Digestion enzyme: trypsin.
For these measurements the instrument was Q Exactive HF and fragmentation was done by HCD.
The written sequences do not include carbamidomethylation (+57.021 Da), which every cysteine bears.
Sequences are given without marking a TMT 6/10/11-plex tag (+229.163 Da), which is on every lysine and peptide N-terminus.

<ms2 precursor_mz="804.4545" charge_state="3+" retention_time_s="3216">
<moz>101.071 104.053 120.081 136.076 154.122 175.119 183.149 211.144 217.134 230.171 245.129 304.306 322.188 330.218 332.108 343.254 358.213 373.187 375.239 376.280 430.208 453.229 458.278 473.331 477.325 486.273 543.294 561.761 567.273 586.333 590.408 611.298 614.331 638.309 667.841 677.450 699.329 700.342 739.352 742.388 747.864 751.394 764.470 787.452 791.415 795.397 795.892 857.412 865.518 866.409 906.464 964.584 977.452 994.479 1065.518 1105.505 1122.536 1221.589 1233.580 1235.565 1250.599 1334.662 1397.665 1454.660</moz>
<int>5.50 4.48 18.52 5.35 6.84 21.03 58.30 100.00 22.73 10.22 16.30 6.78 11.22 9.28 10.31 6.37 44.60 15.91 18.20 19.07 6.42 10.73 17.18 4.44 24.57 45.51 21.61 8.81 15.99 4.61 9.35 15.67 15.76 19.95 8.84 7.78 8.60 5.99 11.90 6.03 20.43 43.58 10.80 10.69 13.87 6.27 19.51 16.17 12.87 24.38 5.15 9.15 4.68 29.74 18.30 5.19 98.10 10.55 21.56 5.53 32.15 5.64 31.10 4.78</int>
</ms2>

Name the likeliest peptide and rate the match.
EM[Oxidation]ATISEDVIIVTSSLTK
P(correct): 99%

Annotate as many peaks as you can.
y1 (376.280) | y2 (477.325) | y3 (590.408) | y4 (677.450) | y5 (764.470) | y6 (865.518) | y7 (964.584) | b5 (791.415) | b8 (1122.536) | b9 (1221.589) | b10 (1334.662) | y4-H2O 2+ (330.218) | b4-CH4SO (614.331) | int(SED) (332.108) | M immonium (104.053) | whole tag (230.171)

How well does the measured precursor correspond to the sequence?
Using the theoretical m/z of 804.4500, one obtains an error of +5.6 ppm.